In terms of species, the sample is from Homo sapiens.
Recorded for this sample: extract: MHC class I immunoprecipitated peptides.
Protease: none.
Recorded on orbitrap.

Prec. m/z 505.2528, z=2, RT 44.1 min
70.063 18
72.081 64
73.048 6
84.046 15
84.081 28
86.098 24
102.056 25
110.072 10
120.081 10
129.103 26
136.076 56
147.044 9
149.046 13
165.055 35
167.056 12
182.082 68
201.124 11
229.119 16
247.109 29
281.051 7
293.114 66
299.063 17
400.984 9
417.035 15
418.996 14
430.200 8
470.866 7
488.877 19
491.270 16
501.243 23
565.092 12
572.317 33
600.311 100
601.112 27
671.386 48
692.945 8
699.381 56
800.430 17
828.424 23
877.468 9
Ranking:
#1 GRSEAVVEY [99%]
Modifications: none | Theoretical neutral mass: 1008.4876 Da | Matched intensity: 62% | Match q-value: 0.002 | Source protein: Staphylococcal nuclease domain-containing protein 1 (SND1, Q7KZF4) | Stretches of unproven order: G1-A5
Ions assigned: 182.082: y1, 501.243: b5, 600.311: b6, 699.381: b7, 828.424: b8, 293.114: y2-H2O, 572.317: a6, 671.386: a7, 800.430: a8, 201.124: int. VE-CO, 229.119: int. VE, 72.081: imm(V), 84.046: imm(E-H2O), 102.056: imm(E), 136.076: imm(Y)